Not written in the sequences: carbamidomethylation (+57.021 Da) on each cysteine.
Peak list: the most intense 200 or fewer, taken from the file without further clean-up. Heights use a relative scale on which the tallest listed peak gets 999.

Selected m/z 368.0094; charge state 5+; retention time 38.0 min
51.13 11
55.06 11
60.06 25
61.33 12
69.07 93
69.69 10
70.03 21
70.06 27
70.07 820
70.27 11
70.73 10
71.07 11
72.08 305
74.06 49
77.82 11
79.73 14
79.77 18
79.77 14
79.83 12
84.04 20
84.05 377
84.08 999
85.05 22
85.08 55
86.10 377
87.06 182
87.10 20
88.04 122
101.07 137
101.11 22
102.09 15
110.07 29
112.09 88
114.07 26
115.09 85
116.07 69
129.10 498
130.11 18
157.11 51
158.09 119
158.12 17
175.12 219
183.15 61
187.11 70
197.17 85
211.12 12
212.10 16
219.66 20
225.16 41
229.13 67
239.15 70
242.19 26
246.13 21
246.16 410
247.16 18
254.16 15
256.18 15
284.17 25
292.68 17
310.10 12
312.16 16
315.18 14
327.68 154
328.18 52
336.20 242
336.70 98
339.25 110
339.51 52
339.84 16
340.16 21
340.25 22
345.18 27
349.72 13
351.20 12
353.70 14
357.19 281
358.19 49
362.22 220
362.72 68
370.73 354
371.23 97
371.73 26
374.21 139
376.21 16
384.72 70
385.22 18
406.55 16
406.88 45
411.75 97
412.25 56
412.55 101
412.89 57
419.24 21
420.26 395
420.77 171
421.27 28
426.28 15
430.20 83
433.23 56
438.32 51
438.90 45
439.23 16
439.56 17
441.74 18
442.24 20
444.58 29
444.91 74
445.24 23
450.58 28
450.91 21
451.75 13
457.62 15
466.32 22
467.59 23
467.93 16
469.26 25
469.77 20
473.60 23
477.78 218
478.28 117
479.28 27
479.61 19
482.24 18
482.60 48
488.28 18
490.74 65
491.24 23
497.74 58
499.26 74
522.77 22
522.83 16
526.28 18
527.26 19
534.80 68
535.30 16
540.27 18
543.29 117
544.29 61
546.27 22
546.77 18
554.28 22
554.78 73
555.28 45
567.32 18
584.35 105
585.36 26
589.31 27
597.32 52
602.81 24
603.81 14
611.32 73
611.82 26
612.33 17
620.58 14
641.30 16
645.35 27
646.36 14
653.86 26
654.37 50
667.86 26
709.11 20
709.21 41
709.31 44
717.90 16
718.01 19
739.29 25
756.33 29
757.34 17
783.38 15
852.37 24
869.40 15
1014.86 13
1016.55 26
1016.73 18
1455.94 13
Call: KLTGRDPNDVRPIQAR - 0.99
Elemental formula: C77H134N28O24
Monoisotopic mass: 1835.0126 Da
Error: -1.1 ppm
Matched intensity: 69%
Cleavages seen: 11 of 15
Neutral mass: 1835.011 Da
Residues the ladder does not order: K1-L2, T3-D6
Fragment matches: 70.07 (imm(P)); 71.07 (imm(P) iso1); 72.08 (imm(V)); 74.06 (imm(T)); 84.05 (imm(Q-NH3)); 84.08 (imm(K-NH3)); 85.05 (imm(Q-NH3) iso1); 85.08 (imm(K-NH3) iso1); 86.10 (imm(L/I)); 87.06 (imm(N)); 87.10 (imm(L/I) iso1); 88.04 (imm(D)); 101.07 (imm(Q)); 101.11 (a1); 112.09 (imm(R-NH3)); 157.11 (y1-H2O); 158.09 (y1-NH3); 175.12 (y1); 212.10 (internal PN); 225.16 (b2-NH3); 229.13 (y2-NH3); 242.19 (b2); 246.16 (y2); 247.16 (y2 iso1); 254.16 (internal RP); 256.18 (internal VR); 284.17 (y5-NH3²⁺); 292.68 (y5²⁺); 315.18 (internal TGR); 327.68 (b6-NH3²⁺); 328.18 (b6-NH3²⁺ iso1); 336.20 (b6²⁺); 336.70 (b6²⁺ iso1); 357.19 (y3-NH3); 358.19 (y3-NH3 iso1); 362.22 (y6-NH3²⁺); 362.72 (y6-NH3²⁺ iso1); 370.73 (y6²⁺); 371.23 (y6²⁺ iso1); 371.73 (y6²⁺ iso2); 374.21 (y3); 384.72 (b7²⁺); 385.22 (b7²⁺ iso1); 411.75 (y7-NH3²⁺); 412.25 (y7-NH3²⁺ iso1); 420.26 (y7²⁺); 420.77 (y7²⁺ iso1); 421.27 (y7²⁺ iso2); 430.20 (internal TGRD); 433.23 (b8-NH3²⁺); 441.74 (b8²⁺); 450.58 (b12³⁺); 450.91 (b12³⁺ iso1); 466.32 (internal VRPI); 469.26 (y8-NH3²⁺); 469.77 (y8-NH3²⁺ iso1); 477.78 (y8²⁺); 478.28 (y8²⁺ iso1); 488.28 (b13³⁺); 490.74 (b9-NH3²⁺); 491.24 (b9-NH3²⁺ iso1); 499.26 (b9²⁺); 534.80 (y9²⁺); 535.30 (y9²⁺ iso1); 540.27 (b10-NH3²⁺); 567.32 (y5-NH3); 584.35 (y5); 585.36 (y5 iso1)

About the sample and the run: Biological source: Homo sapiens. The sample: strain: U2OS; material: cells; method: SILAC labelling, Q Exactive. The proteins had been digested by trypsin. Fragmentation = HCD.